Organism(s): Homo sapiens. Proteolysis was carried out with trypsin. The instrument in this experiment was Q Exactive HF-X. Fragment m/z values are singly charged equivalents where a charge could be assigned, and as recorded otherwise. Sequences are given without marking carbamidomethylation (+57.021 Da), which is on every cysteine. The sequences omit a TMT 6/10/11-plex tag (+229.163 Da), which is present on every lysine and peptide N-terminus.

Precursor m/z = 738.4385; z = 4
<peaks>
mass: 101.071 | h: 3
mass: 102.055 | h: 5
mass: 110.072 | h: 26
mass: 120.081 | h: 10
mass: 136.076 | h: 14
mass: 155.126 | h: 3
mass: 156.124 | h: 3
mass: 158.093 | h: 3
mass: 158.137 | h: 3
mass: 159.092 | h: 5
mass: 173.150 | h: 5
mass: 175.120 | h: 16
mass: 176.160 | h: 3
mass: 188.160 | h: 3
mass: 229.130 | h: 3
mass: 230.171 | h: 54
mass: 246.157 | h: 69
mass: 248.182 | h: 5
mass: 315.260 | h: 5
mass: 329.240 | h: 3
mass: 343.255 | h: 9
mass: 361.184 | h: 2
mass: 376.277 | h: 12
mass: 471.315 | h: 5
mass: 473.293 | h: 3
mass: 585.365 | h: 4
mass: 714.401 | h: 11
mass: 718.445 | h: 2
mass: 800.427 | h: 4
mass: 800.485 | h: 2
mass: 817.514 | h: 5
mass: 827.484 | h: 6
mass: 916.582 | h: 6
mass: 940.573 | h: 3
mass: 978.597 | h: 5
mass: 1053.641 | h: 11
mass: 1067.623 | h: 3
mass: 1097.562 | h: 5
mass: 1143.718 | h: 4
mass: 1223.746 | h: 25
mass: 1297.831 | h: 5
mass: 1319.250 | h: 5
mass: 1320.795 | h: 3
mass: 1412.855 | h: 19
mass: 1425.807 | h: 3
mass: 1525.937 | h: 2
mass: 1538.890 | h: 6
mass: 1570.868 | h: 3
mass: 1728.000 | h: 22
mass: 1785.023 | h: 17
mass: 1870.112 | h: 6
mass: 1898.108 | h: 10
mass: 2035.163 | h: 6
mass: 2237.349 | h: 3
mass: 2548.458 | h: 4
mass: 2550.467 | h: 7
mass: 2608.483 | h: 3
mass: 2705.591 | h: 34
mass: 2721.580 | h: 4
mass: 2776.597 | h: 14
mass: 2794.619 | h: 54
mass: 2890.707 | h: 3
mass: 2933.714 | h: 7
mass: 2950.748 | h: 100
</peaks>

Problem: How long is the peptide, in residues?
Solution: Number of residues: 20.

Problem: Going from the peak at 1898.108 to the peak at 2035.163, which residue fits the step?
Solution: Difference 137.055, in line with histidine (H) (residue mass 137.059).

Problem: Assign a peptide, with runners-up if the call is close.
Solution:
* LQNEILKDLSDGIHVVKDAR (very high, 99%)

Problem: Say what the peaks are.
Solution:
- y1, 175.120
- y2, 246.157
- y3, 361.184
- y4, 718.445
- y5, 817.514
- y6, 916.582
- y7, 1053.641
- y9, 1223.746
- y11, 1425.807
- y12, 1538.890
- y16, 2237.349
- y19, 2608.483
- b1, 343.255
- b2, 471.315
- b4, 714.401
- b5, 827.484
- b6, 940.573
- b7, 1297.831
- b8, 1412.855
- b9, 1525.937
- b11, 1728.000
- b12, 1785.023
- b13, 1898.108
- b14, 2035.163
- b15^2, 1067.623
- b18, 2705.591
- y1-NH3, 158.093
- y2-NH3, 229.130
- y5-NH3, 800.485
- a1, 315.260
- a13, 1870.112
- precursor, 2950.748
- int. KD, 473.293
- Imm-Q, 101.071
- Imm-E, 102.055
- Imm-H, 110.072
- intact tag, 230.171

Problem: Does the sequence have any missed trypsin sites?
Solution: The sequence shows 2: after K7 and K17.

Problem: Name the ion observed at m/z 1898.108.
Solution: The annotation at m/z 1898.108 is b13, which stands for the first 13 residues (LQNEILKDLSDGI), charge 1+.